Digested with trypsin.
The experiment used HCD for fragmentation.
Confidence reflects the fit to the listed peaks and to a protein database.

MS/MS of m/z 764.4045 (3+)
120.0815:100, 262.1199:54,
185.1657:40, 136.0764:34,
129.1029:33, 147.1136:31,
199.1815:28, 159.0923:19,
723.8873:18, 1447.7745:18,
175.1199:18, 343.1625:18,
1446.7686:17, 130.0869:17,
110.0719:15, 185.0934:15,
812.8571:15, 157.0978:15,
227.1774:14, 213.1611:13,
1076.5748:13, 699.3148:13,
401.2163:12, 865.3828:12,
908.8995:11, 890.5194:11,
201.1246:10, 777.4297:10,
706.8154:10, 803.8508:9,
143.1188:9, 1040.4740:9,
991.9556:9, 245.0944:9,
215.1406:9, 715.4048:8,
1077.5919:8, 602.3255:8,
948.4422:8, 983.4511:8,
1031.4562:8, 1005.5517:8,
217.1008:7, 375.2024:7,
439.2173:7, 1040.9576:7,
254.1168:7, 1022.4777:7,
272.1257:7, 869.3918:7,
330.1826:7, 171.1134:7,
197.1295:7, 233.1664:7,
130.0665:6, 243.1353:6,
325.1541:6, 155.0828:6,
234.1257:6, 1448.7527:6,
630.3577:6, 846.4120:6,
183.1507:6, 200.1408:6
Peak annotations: y1 +R at 175.1199, y3 +PE at 401.2163, y5 +TK at 630.3577, y6 +F at 777.4297, y7 +L at 890.5194, y8 +D at 1005.5517, y9 +A at 1076.5748, y13 at 1446.7686, y13++ at 723.8873, b2 +IL at 227.1774, a2 at 199.1815, int PSS-H2O at 254.1168, int PSS at 272.1257, immonium F at 120.0815, y13 isotope at 1447.7745
Possible sequences:
1) ILENFDIPSSVADLFTKPER	0.45
2) ILENFDLPSSVADLFTKPER	0.45
The sequence fits with Ile and with Leu.